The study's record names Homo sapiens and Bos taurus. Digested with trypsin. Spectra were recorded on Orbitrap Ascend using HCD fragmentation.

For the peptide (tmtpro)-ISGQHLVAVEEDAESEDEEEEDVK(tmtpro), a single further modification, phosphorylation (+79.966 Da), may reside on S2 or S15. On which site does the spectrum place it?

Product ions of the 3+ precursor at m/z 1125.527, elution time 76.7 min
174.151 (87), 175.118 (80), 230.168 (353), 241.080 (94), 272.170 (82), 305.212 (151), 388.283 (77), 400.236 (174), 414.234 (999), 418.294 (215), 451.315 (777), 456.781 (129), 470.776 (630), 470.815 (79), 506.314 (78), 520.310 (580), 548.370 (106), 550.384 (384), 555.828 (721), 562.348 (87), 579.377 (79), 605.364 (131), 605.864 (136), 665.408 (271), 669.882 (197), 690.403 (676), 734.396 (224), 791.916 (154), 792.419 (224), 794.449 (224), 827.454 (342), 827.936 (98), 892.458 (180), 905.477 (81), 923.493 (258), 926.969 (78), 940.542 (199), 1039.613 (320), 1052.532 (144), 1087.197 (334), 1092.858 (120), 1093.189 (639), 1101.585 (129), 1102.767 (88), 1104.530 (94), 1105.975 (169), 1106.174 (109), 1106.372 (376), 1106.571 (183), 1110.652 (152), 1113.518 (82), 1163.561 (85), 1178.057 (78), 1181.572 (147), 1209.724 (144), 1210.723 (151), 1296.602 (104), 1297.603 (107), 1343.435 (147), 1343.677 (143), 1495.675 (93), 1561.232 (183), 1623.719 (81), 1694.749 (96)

Agreement with b5 2+ at 414.234, b8 2+ at 555.828 and b4 at 690.403 is found for S15 but not for S2. It sits on S15: (tmtpro)-ISGQHLVAVEEDAES(ph)EDEEEEDVK(tmtpro).

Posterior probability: 99%
Fragment ions:
  451.315 y1
  550.384 y2
  665.408 y3
  794.449 y4
  923.493 y5
  1052.532 y6
  1181.572 y7
  1296.602 y8
  418.294 b1
  562.348 b3
  690.403 b4
  827.454 b5
  414.234 b5 2+
  940.542 b6
  470.776 b6 2+
  1039.613 b7
  520.310 b7 2+
  1110.652 b8
  555.828 b8 2+
  1209.724 b9
  605.364 b9 2+
  669.882 b10 2+
  734.396 b11 2+
  791.916 b12 2+
  905.477 y5-H2O
  1163.561 y7-H2O
  1694.749 y12-H3PO4
  1092.858 precursor-H3PO4 3+
  305.212 cleaved tag
  605.864 b9 2+ M+1
  792.419 b12 2+ M+1
  1210.723 b9 M+1
  1297.603 y8 M+1